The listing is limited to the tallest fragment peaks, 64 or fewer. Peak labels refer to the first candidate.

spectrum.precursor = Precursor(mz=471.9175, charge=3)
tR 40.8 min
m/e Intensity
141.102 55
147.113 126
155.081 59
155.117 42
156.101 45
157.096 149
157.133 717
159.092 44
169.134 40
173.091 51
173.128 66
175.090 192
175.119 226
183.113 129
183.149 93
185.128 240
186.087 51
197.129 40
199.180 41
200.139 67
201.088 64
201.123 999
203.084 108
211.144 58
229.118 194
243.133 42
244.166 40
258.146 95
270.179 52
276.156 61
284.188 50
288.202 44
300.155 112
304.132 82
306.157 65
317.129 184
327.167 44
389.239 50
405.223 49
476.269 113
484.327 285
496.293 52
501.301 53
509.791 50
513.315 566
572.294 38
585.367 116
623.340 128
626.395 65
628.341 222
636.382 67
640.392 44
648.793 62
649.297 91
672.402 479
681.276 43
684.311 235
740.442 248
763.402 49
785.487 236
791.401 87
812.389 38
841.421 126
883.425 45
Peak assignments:
147.113	y1
276.156	y2
389.239	y3
476.269	y4
623.340	y5
628.341	b6
791.401	b7
258.146	y2-H2O
306.157	b6-NH3²⁺
Peptide candidates:
* VRVESGYFSLEK (90%)
Modified residues: none
Molecular formula: C64H100N16O20
Monoisotopic mass: 1412.7300 Da
Matched intensity: 11%
Backbone bonds with an ion: 6 of 11
Precursor neutral mass: 1412.731 Da

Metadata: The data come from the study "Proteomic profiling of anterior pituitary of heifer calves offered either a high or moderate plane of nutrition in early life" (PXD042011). The origin of the sample is Bos taurus. Recorded for this sample: material: anterior pituitary; time: 21 weeks of age. Cleavage enzyme: trypsin. Spectra from Q Exactive HF, fragmentation method HCD.